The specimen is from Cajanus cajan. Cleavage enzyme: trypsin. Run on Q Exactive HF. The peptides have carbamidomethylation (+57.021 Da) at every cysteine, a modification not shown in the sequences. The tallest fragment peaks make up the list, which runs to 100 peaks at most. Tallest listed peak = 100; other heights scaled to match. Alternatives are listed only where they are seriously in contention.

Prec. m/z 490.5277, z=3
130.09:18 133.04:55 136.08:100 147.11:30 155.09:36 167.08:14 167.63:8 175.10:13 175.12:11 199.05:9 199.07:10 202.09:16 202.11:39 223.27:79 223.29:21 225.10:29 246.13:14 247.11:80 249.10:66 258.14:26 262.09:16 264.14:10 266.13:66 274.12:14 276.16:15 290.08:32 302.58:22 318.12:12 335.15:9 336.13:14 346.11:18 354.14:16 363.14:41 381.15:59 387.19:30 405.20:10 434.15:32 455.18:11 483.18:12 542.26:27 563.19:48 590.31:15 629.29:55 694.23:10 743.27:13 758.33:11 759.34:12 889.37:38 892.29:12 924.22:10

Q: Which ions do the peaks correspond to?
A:
130.09 → y1-NH3
133.04 → C(cam) immonium
136.08 → Y immonium
147.11 → y1
258.14 → y2-H2O
264.14 → a2
274.12 → b2-H2O
276.16 → y2
336.13 → internal ESH-H2O
354.14 → internal ESH
387.19 → y3-H2O
405.20 → y3
434.15 → b3-H2O
483.18 → internal ESHE
542.26 → y4
563.19 → b4-H2O
629.29 → y5
694.23 → b5-H2O
758.33 → y6
889.37 → y7

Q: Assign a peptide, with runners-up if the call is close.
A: QYCEMESHEEK (0.99)

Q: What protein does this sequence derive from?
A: Coatomer subunit delta (KK1_008329, A0A151TPY4), residues 143 to 153 (shared; other genes: 1).